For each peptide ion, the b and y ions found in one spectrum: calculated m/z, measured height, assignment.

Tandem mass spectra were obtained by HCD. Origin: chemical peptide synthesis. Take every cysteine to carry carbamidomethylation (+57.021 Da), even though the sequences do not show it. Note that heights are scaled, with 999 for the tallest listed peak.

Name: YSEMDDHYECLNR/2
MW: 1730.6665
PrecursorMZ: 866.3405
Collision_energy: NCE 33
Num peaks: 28
175.119 270 y(1)
251.103 200 b(2)
289.162 170 y(2)
380.145 250 b(3)
402.246 120 y(3)
496.224 320 y(7)(2+)
511.186 20 b(4)
553.738 180 y(8)(2+)
562.277 440 y(4)
611.251 200 y(9)(2+)
626.213 50 b(5)
676.772 460 y(10)(2+)
691.319 649 y(5)
741.293 330 y(11)(2+)
784.809 579 y(12)(2+)
854.383 999 y(6)
878.299 250 b(7)
991.441 669 y(7)
1041.362 100 b(8)
1106.468 370 y(8)
1170.404 80 b(9)
1221.495 460 y(9)
1330.435 40 b(10)
1352.536 240 y(10)
1443.519 20 b(11)
1481.578 110 y(11)
1557.562 30 b(12)
1568.610 50 y(12)

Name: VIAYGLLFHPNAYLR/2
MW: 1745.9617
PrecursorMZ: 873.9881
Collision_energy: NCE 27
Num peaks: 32
175.119 80 y(1)
213.160 200 b(2)
284.197 240 b(3)
288.203 20 y(2)
435.733 40 y(7)(2+)
447.260 50 b(4)
451.266 20 y(3)
504.282 150 b(5)
509.267 20 y(8)(2+)
522.303 20 y(4)
565.809 90 y(9)(2+)
617.366 270 b(6)
622.351 80 y(10)(2+)
636.346 20 y(5)
650.862 220 y(11)(2+)
730.450 160 b(7)
732.393 519 y(12)(2+)
733.399 999 y(6)
767.912 729 y(13)(2+)
824.454 180 y(14)(2+)
870.458 809 y(7)
877.518 130 b(8)
1014.577 290 b(9)
1017.526 769 y(8)
1130.611 420 y(9)
1243.695 100 y(10)
1296.710 20 b(12)
1300.716 310 y(11)
1459.773 20 b(13)
1463.779 100 y(12)
1534.817 170 y(13)
1572.857 40 b(14)

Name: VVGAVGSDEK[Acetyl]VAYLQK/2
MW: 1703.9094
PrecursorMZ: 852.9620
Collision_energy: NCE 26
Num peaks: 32
147.113 50 y(1)
199.144 140 b(2)
256.166 200 b(3)
275.171 90 y(2)
327.203 609 b(4)
388.255 180 y(3)
426.271 190 b(5)
483.293 30 b(6)
551.319 220 y(4)
570.325 10 b(7)
577.806 10 b(12)(2+)
622.356 270 y(5)
640.330 30 y(11)(2+)
685.352 20 b(8)
689.864 130 y(12)(2+)
721.424 140 y(6)
725.383 40 y(13)(2+)
753.894 120 y(14)(2+)
803.428 50 y(15)(2+)
814.394 20 b(9)
891.530 100 y(7)
984.500 50 b(10)
1020.572 90 y(8)
1083.568 50 b(11)
1135.599 130 y(9)
1154.605 50 b(12)
1222.631 200 y(10)
1279.653 999 y(11)
1317.668 30 b(13)
1378.721 330 y(12)
1449.758 20 y(13)
1506.780 220 y(14)

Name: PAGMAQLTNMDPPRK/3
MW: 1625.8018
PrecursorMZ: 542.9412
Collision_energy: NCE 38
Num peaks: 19
147.113 130 y(1)
169.097 90 b(2)
226.119 120 b(3)
249.163 140 y(4)(2+)
303.214 40 y(2)
357.159 90 b(4)
400.267 130 y(3)
428.196 100 b(5)
497.319 999 y(4)
556.255 170 b(6)
600.314 10 y(10)(2+)
612.346 30 y(5)
669.339 40 b(7)
701.352 20 y(12)(2+)
743.387 20 y(6)
857.430 70 y(7)
884.429 10 b(9)
958.477 40 y(8)
1071.562 30 y(9)

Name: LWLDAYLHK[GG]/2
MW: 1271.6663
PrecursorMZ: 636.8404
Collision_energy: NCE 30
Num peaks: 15
261.156 90 y(1)
300.171 619 b(2)
398.215 300 y(2)
413.255 20 b(3)
487.259 10 y(7)(2+)
511.299 90 y(3)
528.282 20 b(4)
580.298 60 y(8)(2+)
599.319 10 b(5)
674.362 120 y(4)
745.399 190 y(5)
860.426 509 y(6)
973.510 999 y(7)
1012.525 10 b(8)
1159.589 90 y(8)

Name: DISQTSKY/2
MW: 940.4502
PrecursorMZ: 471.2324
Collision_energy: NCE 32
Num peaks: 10
182.081 150 y(1)
229.118 310 b(2)
310.176 260 y(2)
316.150 40 b(3)
357.177 20 y(6)(2+)
397.208 180 y(3)
498.256 340 y(4)
545.257 20 b(5)
626.314 70 y(5)
713.346 999 y(6)

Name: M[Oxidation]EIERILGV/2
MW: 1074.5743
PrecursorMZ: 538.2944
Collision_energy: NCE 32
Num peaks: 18
118.086 150 y(1)
175.108 400 y(2)
277.085 300 b(2)
288.192 80 y(3)
338.160 220 b(5)(2+)
390.169 220 b(3)
394.702 150 b(6)(2+)
400.255 20 y(7)(2+)
451.244 30 b(7)(2+)
479.755 30 b(8)(2+)
557.377 210 y(5)
675.313 270 b(5)
686.420 849 y(6)
788.397 310 b(6)
799.504 999 y(7)
901.481 200 b(7)
928.546 250 y(8)
958.503 100 b(8)

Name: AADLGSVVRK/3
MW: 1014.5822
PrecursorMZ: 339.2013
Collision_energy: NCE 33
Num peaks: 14
143.081 140 b(2)
147.113 160 y(1)
251.179 30 y(4)(2+)
258.108 30 b(3)
294.695 30 y(5)(2+)
303.214 50 y(2)
323.206 90 y(6)(2+)
379.748 60 y(7)(2+)
402.282 210 y(3)
501.351 160 y(4)
588.383 210 y(5)
645.404 999 y(6)
758.488 100 y(7)
873.515 30 y(8)

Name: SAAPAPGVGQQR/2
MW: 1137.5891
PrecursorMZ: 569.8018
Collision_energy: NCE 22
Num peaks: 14
159.076 60 b(2)
230.114 100 b(3)
327.166 30 b(4)
371.204 200 y(7)(2+)
398.203 120 b(5)
406.722 10 y(8)(2+)
455.249 999 y(9)(2+)
488.258 40 y(4)
490.767 310 y(10)(2+)
644.347 10 y(6)
651.346 20 b(8)
741.400 290 y(7)
812.437 30 y(8)
909.490 180 y(9)

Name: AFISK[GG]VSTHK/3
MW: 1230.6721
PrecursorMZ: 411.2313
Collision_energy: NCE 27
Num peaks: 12
147.113 100 y(1)
219.113 340 b(2)
284.172 90 y(2)
385.219 60 y(3)
407.233 190 y(6)(2+)
450.749 879 y(7)(2+)
472.251 330 y(4)
507.291 999 y(8)(2+)
571.320 370 y(5)
580.825 180 y(9)(2+)
813.458 190 y(6)
900.490 460 y(7)